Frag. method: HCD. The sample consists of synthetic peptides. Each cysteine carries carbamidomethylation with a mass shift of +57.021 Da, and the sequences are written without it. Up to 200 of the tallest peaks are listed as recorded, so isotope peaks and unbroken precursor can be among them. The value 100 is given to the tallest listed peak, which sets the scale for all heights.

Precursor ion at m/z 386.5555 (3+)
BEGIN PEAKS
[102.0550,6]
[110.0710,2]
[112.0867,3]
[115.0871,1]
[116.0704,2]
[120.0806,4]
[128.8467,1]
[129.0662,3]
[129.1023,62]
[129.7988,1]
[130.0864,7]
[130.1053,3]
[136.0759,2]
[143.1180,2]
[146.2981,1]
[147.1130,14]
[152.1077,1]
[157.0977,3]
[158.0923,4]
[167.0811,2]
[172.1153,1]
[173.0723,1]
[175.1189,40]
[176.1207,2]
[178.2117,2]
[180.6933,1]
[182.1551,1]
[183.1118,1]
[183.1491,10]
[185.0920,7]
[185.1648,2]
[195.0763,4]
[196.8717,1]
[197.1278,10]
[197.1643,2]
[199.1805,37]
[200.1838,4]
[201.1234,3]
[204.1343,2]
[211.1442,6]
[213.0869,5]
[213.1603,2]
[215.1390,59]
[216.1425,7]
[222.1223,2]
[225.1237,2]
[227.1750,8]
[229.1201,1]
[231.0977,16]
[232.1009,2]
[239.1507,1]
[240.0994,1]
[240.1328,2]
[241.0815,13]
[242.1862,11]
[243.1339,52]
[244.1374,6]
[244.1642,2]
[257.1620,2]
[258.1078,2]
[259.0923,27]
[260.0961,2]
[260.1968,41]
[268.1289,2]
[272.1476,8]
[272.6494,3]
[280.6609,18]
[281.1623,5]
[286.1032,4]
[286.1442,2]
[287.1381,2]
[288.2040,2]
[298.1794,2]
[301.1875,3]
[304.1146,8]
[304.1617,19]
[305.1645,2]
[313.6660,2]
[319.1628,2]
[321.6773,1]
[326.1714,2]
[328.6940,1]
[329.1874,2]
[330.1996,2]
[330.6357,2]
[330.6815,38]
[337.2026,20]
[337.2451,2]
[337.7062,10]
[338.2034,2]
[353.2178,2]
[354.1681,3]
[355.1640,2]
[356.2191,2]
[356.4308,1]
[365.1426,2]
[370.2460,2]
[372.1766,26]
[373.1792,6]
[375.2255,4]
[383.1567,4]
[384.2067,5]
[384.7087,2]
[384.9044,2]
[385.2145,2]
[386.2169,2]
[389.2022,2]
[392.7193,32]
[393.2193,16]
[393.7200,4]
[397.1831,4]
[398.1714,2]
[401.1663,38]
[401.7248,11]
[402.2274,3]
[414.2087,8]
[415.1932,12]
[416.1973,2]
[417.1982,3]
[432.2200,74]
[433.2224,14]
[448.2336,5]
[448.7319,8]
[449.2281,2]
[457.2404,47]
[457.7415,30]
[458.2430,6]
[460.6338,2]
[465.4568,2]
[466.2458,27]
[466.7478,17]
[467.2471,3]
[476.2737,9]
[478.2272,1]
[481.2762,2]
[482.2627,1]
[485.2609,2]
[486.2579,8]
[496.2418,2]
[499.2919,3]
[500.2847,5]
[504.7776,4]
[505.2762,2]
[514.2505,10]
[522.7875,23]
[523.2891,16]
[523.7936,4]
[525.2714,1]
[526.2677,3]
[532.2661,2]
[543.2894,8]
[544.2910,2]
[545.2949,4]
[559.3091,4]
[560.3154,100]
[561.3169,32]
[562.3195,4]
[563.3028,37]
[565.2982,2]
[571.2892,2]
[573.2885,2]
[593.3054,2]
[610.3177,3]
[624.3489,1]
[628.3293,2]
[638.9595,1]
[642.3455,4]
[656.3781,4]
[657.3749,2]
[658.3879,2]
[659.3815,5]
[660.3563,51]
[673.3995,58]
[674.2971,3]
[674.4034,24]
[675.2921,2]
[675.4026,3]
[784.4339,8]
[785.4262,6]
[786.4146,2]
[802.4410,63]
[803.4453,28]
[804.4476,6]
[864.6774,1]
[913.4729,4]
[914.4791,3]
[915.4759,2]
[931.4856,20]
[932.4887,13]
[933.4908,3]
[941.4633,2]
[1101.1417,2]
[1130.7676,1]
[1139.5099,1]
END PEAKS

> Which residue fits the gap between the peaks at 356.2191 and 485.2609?
Difference 129.0418, in line with glutamate (E) (residue mass 129.0426).

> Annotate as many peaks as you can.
{"175.12": "y1+", "304.16": "y2+", "432.22": "y3+", "560.32": "y4+", "280.66": "y4++", "673.40": "y5+", "337.20": "y5++", "802.44": "y6+", "401.72": "y6++", "931.49": "y7+", "466.25": "y7++", "522.79": "y8++", "227.18": "b2+", "356.22": "b3+", "485.26": "b4+", "158.09": "y1-NH3+", "287.14": "y2-NH3+", "414.21": "y3-H2O+", "415.19": "y3-NH3+", "543.29": "y4-NH3+", "272.15": "y4-NH3++", "656.38": "y5-NH3+", "328.69": "y5-NH3++", "784.43": "y6-H2O+", "392.72": "y6-H2O++", "913.47": "y7-H2O+", "457.24": "y7-H2O++", "199.18": "a2+", "215.14": "int LE-CO", "225.12": "int LE-H2O", "231.10": "int EE-CO", "240.10": "int QE-H2O", "241.08": "int EE-H2O", "242.19": "int IK", "243.13": "int LE", "257.16": "int KQ", "258.11": "int QE", "259.09": "int EE", "354.17": "int LEE-H2O", "370.25": "int IKQ", "372.18": "int LEE", "102.06": "immonium E", "112.09": "immonium R-NH3", "176.12": "y1+ M+1", "200.18": "a2+ M+1", "216.14": "int LE-CO M+1", "232.10": "int EE-CO M+1", "244.14": "int LE M+1", "260.10": "int EE M+1", "272.65": "y4-NH3++ M+1", "281.16": "y4++ M+1", "305.16": "y2+ M+1", "337.71": "y5++ M+1", "373.18": "int LEE M+1", "393.22": "y6-H2O++ M+1", "393.72": "y6-H2O++ M+2", "402.23": "y6++ M+1", "416.20": "y3-NH3+ M+1", "433.22": "y3+ M+1", "457.74": "y7-H2O++ M+1", "458.24": "y7-H2O++ M+2", "466.75": "y7++ M+1", "467.25": "y7++ M+2", "523.29": "y8++ M+1", "523.79": "y8++ M+2", "544.29": "y4-NH3+ M+1", "561.32": "y4+ M+1", "562.32": "y4+ M+2", "674.40": "y5+ M+1", "675.40": "y5+ M+2", "803.45": "y6+ M+1", "804.45": "y6+ M+2", "914.48": "y7-H2O+ M+1", "915.48": "y7-H2O+ M+2", "932.49": "y7+ M+1", "933.49": "y7+ M+2"}

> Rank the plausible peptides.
{"ILEEIKQER": 0.99}

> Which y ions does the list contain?
y1, y2, y3, y4, y5, y6, y7 and y8.

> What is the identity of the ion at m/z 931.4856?
The ion observed at m/z 931.4856 is y7+. It represents the last 7 residues (EEIKQER), charge 1+.

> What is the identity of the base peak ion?
m/z: 560.3154 | Ion: y4+ | Description: the last 4 residues (KQER), charge 1+

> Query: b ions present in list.
b2, b3 and b4.